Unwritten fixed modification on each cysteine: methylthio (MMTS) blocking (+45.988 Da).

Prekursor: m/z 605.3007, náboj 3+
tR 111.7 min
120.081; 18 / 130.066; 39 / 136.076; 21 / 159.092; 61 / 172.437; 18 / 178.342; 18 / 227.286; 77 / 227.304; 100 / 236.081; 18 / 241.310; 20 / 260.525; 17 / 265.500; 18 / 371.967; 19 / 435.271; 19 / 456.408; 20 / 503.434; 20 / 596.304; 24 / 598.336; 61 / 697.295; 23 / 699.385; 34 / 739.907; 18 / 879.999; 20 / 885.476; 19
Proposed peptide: EDAVHYLTWTYLFR
Confidence: 0.90
Could also be: none in contention
Modified residues: none
Formula: C87H120N20O23
Precursor error: -1.8 ppm
Explained intensity: 36%
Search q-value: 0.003
Measured neutral mass: 1812.880 Da
Order taken from the database: E1-T8, L12-R14
Identified fragments: 120.081 -> immonium F | 136.076 -> immonium Y | 159.092 -> immonium W | 435.271 -> y3 | 598.336 -> y4 | 697.295 -> b6-H2O | 699.385 -> y5 | 885.476 -> y6

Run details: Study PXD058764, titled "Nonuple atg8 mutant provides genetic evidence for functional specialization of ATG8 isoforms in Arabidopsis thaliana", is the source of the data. The sample analysed here came from Arabidopsis thaliana. The study tests whether the nine ATG8 isoforms of Arabidopsis thaliana have specialised functions, using a nonuple atg8 mutant complemented with single isoforms. Proximity labelling proteomics (TurboID fused to ATG8A or ATG8H, with TurboID alone as control) in seedlings under nitrogen starvation or control medium identifies isoform-specific interactors. Sample details: strain: Col-0; material: seedlings, 7-day-old; extract: streptavidin pull-down of biotinylated proteins, on-bead trypsin digest. Enzyme: trypsin. Tandem mass spectra were obtained on Orbitrap Exploris 480 by means of HCD fragmentation.